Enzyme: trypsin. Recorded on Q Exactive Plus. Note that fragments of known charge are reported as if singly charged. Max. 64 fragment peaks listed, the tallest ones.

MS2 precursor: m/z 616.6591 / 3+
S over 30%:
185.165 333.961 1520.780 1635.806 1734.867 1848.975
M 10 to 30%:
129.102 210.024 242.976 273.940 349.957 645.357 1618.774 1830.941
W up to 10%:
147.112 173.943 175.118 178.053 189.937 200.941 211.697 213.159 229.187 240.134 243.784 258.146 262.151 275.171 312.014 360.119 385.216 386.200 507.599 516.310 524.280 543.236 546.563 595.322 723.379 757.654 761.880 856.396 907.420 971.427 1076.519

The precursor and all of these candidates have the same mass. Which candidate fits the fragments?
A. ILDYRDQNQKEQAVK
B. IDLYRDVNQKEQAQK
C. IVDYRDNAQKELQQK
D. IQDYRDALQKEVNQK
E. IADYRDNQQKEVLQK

Answer: C
Count of matched b and y ions: 2 for A, 3 for B, 9 for C, 3 for D and 3 for E.

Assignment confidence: near certain
Fragment annotation:
129.102 → y1-H2O
147.112 → y1
185.165 → a2
213.159 → b2
258.146 → y2-NH3
275.171 → y2
385.216 → y3-H2O
386.200 → y3-NH3
507.599 → y12+++
516.310 → y4
645.357 → y5
723.379 → b12++
1520.780 → y12
1618.774 → y13-NH3
1635.806 → y13
1734.867 → y14